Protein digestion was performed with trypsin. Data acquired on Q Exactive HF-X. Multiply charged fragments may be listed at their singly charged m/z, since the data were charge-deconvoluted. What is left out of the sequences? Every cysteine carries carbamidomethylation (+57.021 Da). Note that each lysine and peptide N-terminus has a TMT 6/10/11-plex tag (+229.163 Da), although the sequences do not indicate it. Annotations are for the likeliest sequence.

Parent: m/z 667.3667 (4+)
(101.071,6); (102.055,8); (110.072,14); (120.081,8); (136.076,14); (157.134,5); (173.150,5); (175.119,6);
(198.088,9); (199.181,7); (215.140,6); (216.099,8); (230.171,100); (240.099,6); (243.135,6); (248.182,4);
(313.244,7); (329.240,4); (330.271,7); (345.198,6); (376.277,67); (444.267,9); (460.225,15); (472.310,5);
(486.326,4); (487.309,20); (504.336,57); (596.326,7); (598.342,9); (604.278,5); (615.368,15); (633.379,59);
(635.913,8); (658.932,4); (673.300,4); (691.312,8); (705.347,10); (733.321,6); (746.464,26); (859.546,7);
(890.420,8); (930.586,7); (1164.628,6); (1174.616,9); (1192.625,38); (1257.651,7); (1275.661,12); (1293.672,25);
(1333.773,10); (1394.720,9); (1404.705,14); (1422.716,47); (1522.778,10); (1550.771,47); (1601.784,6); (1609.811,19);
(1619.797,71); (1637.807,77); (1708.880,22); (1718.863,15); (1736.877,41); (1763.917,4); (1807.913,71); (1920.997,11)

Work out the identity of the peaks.
- y1 +K, 376.277
- y2 +Q, 504.336
- y3 +E, 633.379
- y4 +L, 746.464
- y5 +L, 859.546
- y6 +A, 930.586
- b1 +D, 345.198
- b2 +D, 460.225
- b4 +SG, 604.278
- b5 +S, 691.312
- b8 +GSK, 1192.625
- b9 +T, 1293.672
- b10 +E, 1422.716
- b11 +Q, 1550.771
- b12 +S, 1637.807
- b13 +V, 1736.877
- b14 +A, 1807.913
- b15 +L, 1920.997
- y2-H2O, 486.326
- y2-NH3, 487.309
- y3-H2O, 615.368
- b5-H2O, 673.300
- b8-H2O, 1174.616
- b9-H2O, 1275.661
- b10-H2O, 1404.705
- b12-H2O, 1619.797
- b13-H2O, 1718.863
- a8, 1164.628
- a10, 1394.720
- a11, 1522.778
- a12, 1609.811
- a13, 1708.880
- int(QS-H2O), 198.088
- int(LE-CO), 215.140
- int(QS), 216.099
- int(LE), 243.135
- Q immonium, 101.071
- E immonium, 102.055
- whole tag, 230.171

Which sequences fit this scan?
{"DDSGSGSKTEQSVALLEQK": "secure, 99%"}

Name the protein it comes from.
Microtubule-actin cross-linking factor 1, isoforms 6/7 (MACF1, O94854), residues 2531 to 2549.

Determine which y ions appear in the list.
y1, y2, y3, y4, y5 and y6.

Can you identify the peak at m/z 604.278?
Ion: b4. m/z: 604.278. Corresponds to the first 4 residues (DDSG), charge 1+.